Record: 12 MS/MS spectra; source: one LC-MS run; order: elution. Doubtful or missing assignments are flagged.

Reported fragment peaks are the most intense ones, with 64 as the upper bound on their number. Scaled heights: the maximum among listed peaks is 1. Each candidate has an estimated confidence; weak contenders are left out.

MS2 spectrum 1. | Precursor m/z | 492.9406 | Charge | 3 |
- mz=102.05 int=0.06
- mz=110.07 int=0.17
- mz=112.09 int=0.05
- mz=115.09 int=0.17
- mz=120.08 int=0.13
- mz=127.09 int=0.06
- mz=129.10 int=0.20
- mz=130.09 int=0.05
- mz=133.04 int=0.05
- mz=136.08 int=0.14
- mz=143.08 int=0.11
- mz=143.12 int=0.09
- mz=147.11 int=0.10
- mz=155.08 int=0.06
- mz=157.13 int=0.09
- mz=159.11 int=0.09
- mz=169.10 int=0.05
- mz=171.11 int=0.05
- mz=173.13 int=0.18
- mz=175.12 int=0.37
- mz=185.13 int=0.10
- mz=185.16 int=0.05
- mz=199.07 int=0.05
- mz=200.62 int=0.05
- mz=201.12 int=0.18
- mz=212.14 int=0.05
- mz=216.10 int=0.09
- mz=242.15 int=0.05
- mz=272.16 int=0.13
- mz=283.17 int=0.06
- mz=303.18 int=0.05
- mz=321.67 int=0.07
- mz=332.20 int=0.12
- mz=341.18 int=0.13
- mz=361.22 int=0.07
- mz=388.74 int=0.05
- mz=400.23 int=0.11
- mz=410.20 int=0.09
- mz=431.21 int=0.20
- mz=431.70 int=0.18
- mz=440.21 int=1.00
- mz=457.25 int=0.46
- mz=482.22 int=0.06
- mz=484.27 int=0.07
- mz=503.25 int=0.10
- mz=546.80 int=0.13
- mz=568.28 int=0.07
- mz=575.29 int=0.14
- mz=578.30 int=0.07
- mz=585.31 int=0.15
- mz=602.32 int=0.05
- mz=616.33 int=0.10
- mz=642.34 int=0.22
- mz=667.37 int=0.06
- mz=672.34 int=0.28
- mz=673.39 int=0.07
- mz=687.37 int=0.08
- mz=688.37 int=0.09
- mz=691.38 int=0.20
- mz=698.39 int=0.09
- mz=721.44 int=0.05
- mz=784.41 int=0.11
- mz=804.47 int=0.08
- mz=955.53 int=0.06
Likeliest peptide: AALQHGLLSQGPQR isolated at M+1
Match probability: 0.99
Other possibilities: none
PTMs: none | Observed mass: 1475.800 Da (M+1 peak)
Fragment annotation:
110.07  immonium H
112.09  immonium R-NH3
115.09  a2
143.08  b2
175.12  y1
200.62  y3++
303.18  y2
400.23  y3
457.25  y4
546.80  y10++
568.28  y5-NH3
578.30  b6
585.31  y5
602.32  y11-NH3++
642.34  b13-H2O++
667.37  y12++
672.34  y6
691.38  b7
804.47  b8
955.53  y9

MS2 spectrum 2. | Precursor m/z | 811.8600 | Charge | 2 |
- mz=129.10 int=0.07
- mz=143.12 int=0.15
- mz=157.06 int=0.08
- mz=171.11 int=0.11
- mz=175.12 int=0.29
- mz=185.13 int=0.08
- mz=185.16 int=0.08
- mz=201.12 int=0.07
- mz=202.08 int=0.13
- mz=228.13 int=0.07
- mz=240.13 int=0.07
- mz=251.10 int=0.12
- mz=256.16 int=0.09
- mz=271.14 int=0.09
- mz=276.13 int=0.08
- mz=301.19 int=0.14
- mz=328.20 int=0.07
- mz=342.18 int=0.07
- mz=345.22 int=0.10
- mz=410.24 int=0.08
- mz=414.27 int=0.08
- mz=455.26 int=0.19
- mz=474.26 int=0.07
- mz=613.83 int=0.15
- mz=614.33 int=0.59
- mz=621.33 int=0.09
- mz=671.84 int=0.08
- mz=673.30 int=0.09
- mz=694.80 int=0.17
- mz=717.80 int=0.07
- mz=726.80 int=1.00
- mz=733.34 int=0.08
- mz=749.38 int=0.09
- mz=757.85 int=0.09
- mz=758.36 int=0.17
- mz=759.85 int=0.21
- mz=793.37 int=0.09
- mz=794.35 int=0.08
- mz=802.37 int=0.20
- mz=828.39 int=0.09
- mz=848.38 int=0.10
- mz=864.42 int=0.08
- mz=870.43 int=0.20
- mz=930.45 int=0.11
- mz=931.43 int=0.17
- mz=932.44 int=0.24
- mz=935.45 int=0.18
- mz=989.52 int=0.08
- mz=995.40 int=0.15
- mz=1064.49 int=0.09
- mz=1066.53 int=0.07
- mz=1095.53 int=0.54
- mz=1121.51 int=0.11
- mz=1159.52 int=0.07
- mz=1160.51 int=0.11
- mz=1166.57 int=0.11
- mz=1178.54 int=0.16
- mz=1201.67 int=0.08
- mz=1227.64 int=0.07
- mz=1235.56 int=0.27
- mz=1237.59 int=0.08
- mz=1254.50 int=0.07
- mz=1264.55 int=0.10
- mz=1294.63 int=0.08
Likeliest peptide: AVPTC[Carbamidomethyl]VM[Oxidation]DSNDLER
Match probability: 0.85
Other possibilities: something else, probability 0.15
PTMs: carbamidomethylation on C5 and oxidation on M7 | Precursor error: -1.3 ppm | Observed mass: 1621.705 Da | Specificity: one end was not made by the enzyme
Fragment annotation:
143.12  a2
171.11  b2
175.12  y1
694.80  y12-CH4SO++
717.80  y12-H2O++
726.80  y12++
733.34  y6
848.38  y7
995.40  y8
1254.50  y10

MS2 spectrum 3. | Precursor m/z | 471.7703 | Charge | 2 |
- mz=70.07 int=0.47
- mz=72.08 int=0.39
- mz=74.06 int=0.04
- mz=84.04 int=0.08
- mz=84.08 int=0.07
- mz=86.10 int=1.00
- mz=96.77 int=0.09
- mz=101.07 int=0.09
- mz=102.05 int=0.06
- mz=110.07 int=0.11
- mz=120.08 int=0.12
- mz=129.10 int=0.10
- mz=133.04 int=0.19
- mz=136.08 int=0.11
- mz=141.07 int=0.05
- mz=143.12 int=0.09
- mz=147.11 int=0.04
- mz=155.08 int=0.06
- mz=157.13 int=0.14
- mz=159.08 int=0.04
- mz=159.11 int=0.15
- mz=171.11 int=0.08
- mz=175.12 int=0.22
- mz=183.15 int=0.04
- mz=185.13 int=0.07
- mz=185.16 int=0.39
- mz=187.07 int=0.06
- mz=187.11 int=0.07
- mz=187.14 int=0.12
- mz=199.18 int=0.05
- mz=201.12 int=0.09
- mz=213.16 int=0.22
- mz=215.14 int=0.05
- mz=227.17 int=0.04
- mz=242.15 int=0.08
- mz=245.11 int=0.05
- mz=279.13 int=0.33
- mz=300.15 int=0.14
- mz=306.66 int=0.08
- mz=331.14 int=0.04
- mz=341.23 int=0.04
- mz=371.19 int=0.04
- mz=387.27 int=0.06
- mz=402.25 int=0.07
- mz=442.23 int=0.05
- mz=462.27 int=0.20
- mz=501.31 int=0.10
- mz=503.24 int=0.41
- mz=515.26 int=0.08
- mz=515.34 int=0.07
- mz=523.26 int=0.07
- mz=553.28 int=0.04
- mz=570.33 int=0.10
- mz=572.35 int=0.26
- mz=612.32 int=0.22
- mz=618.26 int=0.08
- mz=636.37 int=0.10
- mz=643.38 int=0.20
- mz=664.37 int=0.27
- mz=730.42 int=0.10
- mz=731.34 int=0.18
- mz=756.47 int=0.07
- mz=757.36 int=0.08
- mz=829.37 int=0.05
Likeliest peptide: GEIAAVNLR
Match probability: 0.35
Other possibilities: GEAIAVNLR, probability 0.25; something else, probability 0.40
The peaks leave doubt about the order of one residue pair.
Observed mass: 941.526 Da
Fragment annotation under the best match:
72.08  immonium V
84.04  immonium E-H2O
86.10  immonium L/I
102.05  immonium E
159.08  a2
175.12  y1
187.07  b2
242.15  internal AAV
300.15  b3
371.19  b4
402.25  y3
442.23  b5
501.31  y4
572.35  y5
643.38  y6
756.47  y7

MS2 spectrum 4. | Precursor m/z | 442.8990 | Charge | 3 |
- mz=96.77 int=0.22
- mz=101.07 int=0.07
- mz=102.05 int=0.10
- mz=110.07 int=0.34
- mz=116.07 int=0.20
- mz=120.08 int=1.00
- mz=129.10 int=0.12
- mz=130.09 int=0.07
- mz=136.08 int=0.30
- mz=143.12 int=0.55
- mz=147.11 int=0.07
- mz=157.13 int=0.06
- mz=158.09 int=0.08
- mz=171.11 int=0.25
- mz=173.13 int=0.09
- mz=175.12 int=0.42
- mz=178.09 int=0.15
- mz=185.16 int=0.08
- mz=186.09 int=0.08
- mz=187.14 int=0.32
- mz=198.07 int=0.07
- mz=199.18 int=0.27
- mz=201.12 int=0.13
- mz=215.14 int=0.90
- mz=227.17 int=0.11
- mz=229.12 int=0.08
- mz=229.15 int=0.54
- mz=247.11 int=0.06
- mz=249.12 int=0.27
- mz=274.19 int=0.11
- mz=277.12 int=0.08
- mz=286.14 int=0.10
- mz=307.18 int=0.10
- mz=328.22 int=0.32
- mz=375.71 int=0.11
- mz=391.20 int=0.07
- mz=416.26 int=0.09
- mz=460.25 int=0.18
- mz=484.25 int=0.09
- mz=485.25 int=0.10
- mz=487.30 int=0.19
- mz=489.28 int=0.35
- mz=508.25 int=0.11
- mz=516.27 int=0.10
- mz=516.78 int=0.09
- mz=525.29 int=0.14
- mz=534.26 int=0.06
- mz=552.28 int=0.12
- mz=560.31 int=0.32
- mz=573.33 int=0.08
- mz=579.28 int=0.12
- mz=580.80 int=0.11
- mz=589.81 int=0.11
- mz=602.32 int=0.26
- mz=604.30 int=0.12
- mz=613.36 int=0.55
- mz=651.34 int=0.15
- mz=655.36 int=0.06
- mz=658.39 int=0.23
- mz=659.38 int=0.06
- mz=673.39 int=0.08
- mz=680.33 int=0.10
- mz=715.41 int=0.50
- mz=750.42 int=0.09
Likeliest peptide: FEEGLHPVIER isolated at M+1
Match probability: 0.98
Other possibilities: none
PTMs: none | Observed mass: 1325.675 Da (M+1 peak)
Fragment annotation:
102.05  immonium E
110.07  immonium H
120.08  immonium F
158.09  y1-NH3
175.12  y1
249.12  a2
277.12  b2
307.18  y5++
375.71  y6++
525.29  y9++
580.80  y10-H2O++
589.81  y10++
613.36  y5
750.42  y6

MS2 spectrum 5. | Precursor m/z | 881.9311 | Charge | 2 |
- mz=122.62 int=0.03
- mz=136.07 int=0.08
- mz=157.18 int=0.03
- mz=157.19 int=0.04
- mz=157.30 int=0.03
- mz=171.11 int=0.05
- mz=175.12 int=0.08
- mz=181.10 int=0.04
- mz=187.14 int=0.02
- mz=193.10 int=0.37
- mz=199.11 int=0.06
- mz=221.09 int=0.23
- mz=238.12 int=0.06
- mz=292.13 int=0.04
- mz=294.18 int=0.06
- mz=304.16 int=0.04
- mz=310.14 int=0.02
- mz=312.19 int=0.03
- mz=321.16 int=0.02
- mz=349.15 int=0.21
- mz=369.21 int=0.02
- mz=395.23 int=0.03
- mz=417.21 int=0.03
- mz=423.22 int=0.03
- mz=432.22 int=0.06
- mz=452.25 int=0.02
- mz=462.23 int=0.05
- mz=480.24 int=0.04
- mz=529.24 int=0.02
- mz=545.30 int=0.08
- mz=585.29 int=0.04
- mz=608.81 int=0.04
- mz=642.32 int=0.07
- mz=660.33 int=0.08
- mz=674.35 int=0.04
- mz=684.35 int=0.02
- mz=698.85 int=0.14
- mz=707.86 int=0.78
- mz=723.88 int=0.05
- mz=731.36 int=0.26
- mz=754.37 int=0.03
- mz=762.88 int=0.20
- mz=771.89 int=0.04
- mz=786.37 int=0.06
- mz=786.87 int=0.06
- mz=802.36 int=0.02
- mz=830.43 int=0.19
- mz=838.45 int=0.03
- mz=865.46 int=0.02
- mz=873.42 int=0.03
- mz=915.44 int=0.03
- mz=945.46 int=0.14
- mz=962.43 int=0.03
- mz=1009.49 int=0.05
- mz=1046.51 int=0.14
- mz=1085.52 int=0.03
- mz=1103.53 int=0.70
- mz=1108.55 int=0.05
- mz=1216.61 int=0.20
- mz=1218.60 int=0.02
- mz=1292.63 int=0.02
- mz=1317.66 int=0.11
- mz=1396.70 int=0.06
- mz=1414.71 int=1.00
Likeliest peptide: GYQPTLGTDVGELQER
Match probability: 0.99
Other possibilities: none
PTMs: none | Precursor error: -3.2 ppm | Observed mass: 1761.848 Da | Specificity: one end was not made by the enzyme
Fragment annotation:
136.07  immonium Y
171.11  internal LG
175.12  y1
181.10  internal PT-H2O
193.10  a2
199.11  internal PT
221.09  b2
292.13  internal YQ
294.18  internal PTL-H2O
304.16  y2
312.19  internal PTL
321.16  a3
349.15  b3
369.21  internal PTLG
432.22  y3
529.24  b5-H2O
545.30  y4
585.29  internal PTLGTD
608.81  y11++
642.32  b6-H2O
660.33  b6
674.35  y5
698.85  y13-H2O++
707.86  y13++
731.36  y6
762.88  y14-H2O++
771.89  y14++
830.43  y7
873.42  p-NH3++
945.46  y8
1046.51  y9
1085.52  y10-H2O
1103.53  y10
1216.61  y11
1317.66  y12
1396.70  y13-H2O
1414.71  y13

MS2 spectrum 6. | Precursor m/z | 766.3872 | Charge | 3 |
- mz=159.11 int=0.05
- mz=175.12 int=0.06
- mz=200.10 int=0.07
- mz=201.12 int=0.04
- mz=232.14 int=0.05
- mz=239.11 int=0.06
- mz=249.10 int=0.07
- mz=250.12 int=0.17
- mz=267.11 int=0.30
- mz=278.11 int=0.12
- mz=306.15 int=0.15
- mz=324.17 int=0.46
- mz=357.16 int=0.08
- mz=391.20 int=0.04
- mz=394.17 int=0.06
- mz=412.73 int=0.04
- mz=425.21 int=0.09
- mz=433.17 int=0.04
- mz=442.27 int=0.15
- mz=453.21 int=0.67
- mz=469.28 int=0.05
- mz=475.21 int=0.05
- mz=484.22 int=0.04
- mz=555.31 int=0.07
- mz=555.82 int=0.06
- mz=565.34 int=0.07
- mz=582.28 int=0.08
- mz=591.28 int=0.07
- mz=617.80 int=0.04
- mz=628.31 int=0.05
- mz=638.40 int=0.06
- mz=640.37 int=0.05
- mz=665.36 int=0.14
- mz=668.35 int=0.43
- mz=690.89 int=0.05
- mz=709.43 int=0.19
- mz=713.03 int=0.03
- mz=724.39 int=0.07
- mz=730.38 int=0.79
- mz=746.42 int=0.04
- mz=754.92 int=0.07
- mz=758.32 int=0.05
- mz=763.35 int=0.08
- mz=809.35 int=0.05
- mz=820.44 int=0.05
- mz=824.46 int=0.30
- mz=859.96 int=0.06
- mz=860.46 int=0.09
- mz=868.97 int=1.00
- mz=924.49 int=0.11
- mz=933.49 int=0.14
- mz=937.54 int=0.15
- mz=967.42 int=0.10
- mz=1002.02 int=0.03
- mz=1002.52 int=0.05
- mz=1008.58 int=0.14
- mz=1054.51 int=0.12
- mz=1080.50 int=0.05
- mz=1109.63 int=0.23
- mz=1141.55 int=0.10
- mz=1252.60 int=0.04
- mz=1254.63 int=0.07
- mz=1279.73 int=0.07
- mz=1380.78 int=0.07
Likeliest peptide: no reliable match
Observed mass: 2296.140 Da

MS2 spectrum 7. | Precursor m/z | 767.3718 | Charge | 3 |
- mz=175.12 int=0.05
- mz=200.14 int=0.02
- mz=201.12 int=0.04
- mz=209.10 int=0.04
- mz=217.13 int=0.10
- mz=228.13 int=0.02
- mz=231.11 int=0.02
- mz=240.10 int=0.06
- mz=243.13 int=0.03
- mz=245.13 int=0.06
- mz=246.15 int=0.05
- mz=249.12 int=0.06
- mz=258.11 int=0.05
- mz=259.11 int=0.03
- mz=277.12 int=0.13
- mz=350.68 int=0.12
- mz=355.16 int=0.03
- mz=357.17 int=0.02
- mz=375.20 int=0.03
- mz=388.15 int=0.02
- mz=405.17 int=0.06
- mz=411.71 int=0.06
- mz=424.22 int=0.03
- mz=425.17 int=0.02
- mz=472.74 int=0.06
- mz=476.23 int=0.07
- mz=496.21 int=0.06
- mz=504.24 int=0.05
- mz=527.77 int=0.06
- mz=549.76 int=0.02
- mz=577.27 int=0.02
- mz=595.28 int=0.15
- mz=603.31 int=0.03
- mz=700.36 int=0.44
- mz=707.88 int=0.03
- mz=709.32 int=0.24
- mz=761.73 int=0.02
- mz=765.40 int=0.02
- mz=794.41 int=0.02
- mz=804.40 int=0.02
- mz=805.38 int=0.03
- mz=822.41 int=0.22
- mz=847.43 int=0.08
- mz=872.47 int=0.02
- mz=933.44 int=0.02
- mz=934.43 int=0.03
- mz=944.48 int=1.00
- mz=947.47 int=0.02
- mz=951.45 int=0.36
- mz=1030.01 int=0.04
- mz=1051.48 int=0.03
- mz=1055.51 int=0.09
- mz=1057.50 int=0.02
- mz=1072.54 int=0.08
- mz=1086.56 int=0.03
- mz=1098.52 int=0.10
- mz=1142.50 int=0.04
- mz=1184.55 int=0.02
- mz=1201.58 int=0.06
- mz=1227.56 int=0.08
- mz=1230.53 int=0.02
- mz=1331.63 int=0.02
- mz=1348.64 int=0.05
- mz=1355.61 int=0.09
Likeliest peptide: unknown
Observed mass: 2299.094 Da

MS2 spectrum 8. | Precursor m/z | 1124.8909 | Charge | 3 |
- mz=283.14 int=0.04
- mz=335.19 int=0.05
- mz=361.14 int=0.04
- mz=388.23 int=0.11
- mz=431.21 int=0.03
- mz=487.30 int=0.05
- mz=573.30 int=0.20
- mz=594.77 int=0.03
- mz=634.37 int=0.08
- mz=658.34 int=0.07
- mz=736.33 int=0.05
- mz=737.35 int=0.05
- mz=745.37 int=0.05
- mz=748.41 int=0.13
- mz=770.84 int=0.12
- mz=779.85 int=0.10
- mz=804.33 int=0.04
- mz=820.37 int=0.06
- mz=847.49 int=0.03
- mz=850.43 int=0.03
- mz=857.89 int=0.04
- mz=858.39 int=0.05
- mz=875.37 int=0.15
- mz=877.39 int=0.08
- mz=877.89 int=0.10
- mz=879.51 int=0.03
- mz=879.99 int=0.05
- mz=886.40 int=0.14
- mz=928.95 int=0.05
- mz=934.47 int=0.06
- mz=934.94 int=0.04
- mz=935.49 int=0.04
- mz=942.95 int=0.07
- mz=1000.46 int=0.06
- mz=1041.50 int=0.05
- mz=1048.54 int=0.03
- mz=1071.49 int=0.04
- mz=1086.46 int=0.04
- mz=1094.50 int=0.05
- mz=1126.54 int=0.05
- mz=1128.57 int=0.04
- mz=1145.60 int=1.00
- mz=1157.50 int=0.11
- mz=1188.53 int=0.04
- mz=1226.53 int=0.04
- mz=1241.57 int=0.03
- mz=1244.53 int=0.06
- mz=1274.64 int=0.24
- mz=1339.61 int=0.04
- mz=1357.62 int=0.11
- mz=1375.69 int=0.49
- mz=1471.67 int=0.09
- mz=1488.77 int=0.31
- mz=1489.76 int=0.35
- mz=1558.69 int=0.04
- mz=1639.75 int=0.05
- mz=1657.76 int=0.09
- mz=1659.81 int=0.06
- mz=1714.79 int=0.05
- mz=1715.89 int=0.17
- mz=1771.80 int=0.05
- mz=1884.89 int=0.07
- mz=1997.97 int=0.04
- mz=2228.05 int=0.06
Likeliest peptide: AAEYMTHAPNASINSVGGIITEPN[Deamidated]AVNFVNLR isolated at M+1
Match probability: 0.30
Other possibilities: AAEYMTHAPNASINSVGGIITEPNAVN[Deamidated]FVNLR isolated at M+1, probability 0.30; AAEYMTHAPNASINSVGGIITEPNAVNFVN[Deamidated]LR isolated at M+1, probability 0.20; AAEYMTHAPNASINSVGGIITEPNAVNFVNLR isolated at M+2, probability 0.05
The 1 Da shift has two readings: isotope or deamidation.
Observed mass: 3371.651 Da (M+1 peak)
Fragment annotation under the best match:
283.14  internal APN
736.33  b14++
770.84  b15-H2O++
779.85  b15++
804.33  b7
820.37  b16-H2O++
857.89  b17++
858.39  b17++ iso1
875.37  b8
877.39  b18-H2O++
877.89  b18-NH3++
886.40  b18++
942.95  b19++
1041.50  b21-NH3++
1086.46  b10
1157.50  b11
1226.53  b12-H2O
1244.53  b12
1339.61  b13-H2O
1357.62  b13
1471.67  b14
1558.69  b15
1639.75  b16-H2O
1657.76  b16
1714.79  b17
1771.80  b18
1884.89  b19
1997.97  b20
2228.05  b22

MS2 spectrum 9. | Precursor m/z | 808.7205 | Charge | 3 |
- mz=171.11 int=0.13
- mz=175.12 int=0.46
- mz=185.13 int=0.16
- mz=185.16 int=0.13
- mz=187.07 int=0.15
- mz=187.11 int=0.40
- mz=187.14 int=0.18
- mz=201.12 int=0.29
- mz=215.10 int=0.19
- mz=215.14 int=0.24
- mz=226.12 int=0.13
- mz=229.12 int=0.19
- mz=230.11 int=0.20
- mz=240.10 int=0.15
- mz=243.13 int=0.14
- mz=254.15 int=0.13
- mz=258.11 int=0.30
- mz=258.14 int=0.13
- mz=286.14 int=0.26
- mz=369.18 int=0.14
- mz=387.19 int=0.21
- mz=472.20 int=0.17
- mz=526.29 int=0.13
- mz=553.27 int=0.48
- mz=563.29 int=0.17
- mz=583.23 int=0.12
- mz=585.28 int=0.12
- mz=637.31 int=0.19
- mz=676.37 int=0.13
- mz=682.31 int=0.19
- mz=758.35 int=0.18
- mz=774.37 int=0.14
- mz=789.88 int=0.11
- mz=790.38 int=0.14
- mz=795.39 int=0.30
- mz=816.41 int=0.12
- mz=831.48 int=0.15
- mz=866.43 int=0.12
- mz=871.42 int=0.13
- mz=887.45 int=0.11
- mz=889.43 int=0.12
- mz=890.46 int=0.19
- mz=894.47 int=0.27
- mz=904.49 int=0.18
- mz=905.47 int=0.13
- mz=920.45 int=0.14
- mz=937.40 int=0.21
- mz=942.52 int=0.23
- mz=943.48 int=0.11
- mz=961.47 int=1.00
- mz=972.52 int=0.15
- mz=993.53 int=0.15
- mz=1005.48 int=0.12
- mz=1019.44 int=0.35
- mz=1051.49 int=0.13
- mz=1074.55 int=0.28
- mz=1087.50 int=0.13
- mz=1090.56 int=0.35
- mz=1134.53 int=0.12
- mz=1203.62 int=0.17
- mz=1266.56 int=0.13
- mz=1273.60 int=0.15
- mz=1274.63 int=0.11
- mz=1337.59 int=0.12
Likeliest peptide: unknown
Observed mass: 2423.140 Da

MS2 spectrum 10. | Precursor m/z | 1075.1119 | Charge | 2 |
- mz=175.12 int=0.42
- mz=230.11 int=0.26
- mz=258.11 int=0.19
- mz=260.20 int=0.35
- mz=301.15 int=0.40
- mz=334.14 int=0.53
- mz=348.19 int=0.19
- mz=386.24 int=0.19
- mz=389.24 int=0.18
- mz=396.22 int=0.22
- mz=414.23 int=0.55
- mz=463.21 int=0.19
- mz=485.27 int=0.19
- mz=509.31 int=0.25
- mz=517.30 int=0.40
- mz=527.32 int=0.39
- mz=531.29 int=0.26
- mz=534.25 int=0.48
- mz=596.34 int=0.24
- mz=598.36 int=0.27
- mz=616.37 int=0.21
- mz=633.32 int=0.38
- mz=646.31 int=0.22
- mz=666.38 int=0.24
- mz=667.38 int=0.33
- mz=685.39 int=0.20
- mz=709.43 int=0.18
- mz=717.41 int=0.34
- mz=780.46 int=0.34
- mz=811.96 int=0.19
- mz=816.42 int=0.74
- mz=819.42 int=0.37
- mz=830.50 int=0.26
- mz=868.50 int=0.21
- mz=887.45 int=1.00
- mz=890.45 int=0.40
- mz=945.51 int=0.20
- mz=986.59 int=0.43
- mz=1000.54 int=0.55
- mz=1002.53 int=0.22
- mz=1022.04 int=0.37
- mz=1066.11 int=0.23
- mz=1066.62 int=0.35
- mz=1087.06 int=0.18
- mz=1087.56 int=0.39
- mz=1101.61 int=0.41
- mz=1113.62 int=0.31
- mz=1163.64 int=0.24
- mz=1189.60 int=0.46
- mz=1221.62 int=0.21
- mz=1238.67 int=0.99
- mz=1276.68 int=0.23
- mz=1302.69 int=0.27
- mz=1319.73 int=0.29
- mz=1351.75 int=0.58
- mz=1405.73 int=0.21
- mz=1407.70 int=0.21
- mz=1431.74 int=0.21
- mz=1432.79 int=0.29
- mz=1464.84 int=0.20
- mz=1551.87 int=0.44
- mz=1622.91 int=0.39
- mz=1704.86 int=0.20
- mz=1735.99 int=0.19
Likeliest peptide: no confident match
Observed mass: 2148.209 Da

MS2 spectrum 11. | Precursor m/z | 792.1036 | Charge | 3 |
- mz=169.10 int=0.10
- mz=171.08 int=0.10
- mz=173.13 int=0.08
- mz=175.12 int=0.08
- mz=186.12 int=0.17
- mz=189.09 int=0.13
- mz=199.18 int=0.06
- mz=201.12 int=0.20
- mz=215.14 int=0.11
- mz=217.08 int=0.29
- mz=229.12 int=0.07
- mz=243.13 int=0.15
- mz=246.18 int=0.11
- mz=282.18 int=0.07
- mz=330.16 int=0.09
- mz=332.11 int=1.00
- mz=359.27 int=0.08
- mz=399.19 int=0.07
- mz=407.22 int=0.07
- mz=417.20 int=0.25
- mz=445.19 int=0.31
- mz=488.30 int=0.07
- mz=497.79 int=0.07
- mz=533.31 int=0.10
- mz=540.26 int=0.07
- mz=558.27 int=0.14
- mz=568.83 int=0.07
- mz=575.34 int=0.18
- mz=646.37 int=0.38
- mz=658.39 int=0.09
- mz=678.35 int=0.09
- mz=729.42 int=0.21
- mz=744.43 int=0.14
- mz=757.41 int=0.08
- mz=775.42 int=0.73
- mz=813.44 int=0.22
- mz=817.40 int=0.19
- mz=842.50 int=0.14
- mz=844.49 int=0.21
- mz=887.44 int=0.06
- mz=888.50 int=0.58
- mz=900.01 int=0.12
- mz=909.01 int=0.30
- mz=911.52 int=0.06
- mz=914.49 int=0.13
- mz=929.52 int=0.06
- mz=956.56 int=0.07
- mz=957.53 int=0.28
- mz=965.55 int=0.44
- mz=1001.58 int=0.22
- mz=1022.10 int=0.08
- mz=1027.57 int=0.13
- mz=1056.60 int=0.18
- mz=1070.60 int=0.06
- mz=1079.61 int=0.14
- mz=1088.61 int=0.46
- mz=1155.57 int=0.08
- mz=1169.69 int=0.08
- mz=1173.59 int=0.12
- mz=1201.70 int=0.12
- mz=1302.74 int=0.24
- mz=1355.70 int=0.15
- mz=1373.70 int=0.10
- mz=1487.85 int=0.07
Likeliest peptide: TDEILESLK[Carbamidomethyl]SLSLLEASELVK
Match probability: 0.55
Other possibilities: TDEILE[Carbamidomethyl]SLKSLSLLEASELVK, probability 0.10; TDE[Carbamidomethyl]ILESLKSLSLLEASELVK, probability 0.10; something else, probability 0.25
The fragments leave the site open.
Observed mass: 2373.289 Da
Fragment annotation under the best match:
189.09  a2
217.08  b2
246.18  y2
330.16  internal LES
359.27  y3
488.30  y4
575.34  y5
646.37  y6
678.35  b12-H2O++
757.41  y7-H2O
775.42  y7
888.50  y8
1001.58  y9
1070.60  y10-H2O
1079.61  y19++
1088.61  y10
1173.59  b10
1201.70  y11
1355.70  b12-H2O
1373.70  b12

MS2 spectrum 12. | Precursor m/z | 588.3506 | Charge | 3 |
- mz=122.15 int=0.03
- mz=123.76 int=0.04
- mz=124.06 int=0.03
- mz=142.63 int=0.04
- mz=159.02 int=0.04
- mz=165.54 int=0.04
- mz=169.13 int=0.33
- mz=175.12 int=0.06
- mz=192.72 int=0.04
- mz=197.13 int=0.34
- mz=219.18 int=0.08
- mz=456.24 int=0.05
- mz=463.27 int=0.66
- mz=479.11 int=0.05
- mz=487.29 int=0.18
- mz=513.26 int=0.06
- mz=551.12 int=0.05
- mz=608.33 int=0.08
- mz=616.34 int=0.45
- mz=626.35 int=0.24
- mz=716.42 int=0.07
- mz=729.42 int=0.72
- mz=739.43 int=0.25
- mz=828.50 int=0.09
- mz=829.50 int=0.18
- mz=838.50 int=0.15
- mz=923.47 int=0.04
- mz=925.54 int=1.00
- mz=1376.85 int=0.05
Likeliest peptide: IGLVQDLVPVLEQIAR
Match probability: 0.90
Other possibilities: none
PTMs: none | Precursor error: -3.0 ppm | Observed mass: 1762.030 Da
Fragment annotation:
169.13  internal VP-CO
175.12  y1
197.13  internal VP
456.24  internal LVQD
463.27  y8++
487.29  y4
608.33  b6-H2O
616.34  y5
626.35  b6
729.42  y6
739.43  b7
828.50  y7
838.50  b8
925.54  y8

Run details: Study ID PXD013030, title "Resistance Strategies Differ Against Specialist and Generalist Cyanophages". Conditions of this sample: organism: Synechococcus; treatment: cyanophage infection. The protease used was trypsin. The mass spectrometer used was Q Exactive, with HCD as the fragmentation method.